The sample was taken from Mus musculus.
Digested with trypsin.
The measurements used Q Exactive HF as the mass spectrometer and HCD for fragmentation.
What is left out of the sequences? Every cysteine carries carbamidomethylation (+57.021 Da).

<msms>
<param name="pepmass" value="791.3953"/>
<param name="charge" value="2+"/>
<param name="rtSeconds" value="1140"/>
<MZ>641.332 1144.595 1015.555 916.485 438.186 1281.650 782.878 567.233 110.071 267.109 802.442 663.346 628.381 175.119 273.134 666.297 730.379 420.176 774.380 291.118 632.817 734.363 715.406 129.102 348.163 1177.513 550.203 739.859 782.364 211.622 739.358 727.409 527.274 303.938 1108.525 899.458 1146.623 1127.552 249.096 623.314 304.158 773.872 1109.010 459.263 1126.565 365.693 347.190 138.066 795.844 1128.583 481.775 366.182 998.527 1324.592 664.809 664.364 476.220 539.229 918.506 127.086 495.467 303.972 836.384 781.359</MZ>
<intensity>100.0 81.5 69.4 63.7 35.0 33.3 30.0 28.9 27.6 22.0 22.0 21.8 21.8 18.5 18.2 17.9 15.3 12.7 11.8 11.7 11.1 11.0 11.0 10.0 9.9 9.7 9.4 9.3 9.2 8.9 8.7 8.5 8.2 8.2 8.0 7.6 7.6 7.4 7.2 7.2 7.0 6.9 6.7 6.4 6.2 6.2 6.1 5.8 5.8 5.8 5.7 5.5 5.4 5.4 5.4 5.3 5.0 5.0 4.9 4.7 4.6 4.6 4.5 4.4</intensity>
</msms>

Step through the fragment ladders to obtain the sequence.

Precursor m/z 791.3953 at 2+ works out to 1580.776 Da neutral mass.

y ladder (C-terminus first), start = water + proton (19.018):
y1 175.119: +156.101 = R
y2 304.158: +129.039 = E
y ion 628.381: +324.223 = a gap (residues unknown)
y ion 715.406: +87.025 = S
y ion 802.442: +87.036 = S
y ion 916.485: +114.043 = N
y ion 1015.555: +99.070 = V
y ion 1144.595: +129.040 = E
y ion 1281.650: +137.055 = H
Going from the last y ion to the whole peptide (MH+): 300.13 = maybe H + Y, or N + W; order not shown

b series, reading in from the N-terminus, initial value a proton (1.007):
b ion 438.186: +437.179 = a gap (residues unknown)
b ion 567.233: +129.047 = E
b ion 666.297: +99.064 = V

Sequence with mass gaps: [300.13]HEVNSS[324.223]ER.

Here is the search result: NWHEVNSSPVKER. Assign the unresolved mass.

300.13 = NW (calculated 300.122)
324.223 = PVK (calculated 324.216)
The peptide's calculated mass is 1580.770 Da.

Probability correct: 0.99
Fragment annotation: immonium H = 110.071 | y1 = 175.119 | int. HE-H2O = 249.096 | int. HE = 267.109 | a2 = 273.134 | y2 = 304.158 | b3-H2O = 420.176 | b3 = 438.186 | b4-NH3 = 550.203 | b4 = 567.233 | y5 = 628.381 | y11-NH3^2+ = 632.817 | y11^2+ = 641.332 | b5 = 666.297 | y6 = 715.406 | y12^2+ = 734.363 | precursor-NH3^2+ = 782.878 | y7 = 802.442 | y8-NH3 = 899.458 | y8 = 916.485 | y9-NH3 = 998.527 | y9 = 1015.555 | y10-H2O = 1126.565 | y10-NH3 = 1127.552 | y10 = 1144.595 | y11 = 1281.650